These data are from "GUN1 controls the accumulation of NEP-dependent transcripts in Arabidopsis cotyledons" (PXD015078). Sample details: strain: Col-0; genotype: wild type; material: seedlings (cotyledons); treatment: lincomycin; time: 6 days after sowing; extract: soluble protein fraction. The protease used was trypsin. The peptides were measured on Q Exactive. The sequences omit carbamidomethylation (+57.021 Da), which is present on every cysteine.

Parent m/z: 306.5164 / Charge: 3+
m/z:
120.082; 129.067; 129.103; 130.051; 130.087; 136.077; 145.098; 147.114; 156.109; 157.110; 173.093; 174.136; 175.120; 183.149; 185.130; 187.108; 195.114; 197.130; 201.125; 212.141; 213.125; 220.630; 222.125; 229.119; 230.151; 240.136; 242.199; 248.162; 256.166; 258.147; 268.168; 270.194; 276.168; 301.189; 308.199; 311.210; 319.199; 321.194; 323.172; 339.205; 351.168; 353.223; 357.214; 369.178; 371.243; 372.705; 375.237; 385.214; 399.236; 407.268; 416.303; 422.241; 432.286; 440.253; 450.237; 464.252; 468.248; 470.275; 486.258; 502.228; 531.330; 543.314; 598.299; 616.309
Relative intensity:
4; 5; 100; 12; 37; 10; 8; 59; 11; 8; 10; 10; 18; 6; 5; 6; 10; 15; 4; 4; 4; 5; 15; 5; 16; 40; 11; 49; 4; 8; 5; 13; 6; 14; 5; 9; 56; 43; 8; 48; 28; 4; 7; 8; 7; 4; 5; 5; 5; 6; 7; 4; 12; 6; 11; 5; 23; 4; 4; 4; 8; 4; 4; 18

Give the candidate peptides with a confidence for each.
EKVELATK
ID confidence: secure

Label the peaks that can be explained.
129.103,y1-H2O
130.087,y1-NH3
145.098,internal-AT-CO
147.114,y1
173.093,internal-AT
185.130,internal-LA
201.125,internal-VE-CO
229.119,internal-VE
230.151,a2
240.136,b2-H2O
248.162,y2
258.147,b2
301.189,y3-H2O
319.199,y3
339.205,b3-H2O
357.214,b3
432.286,y4
468.248,b4-H2O
486.258,b4
543.314,y5-H2O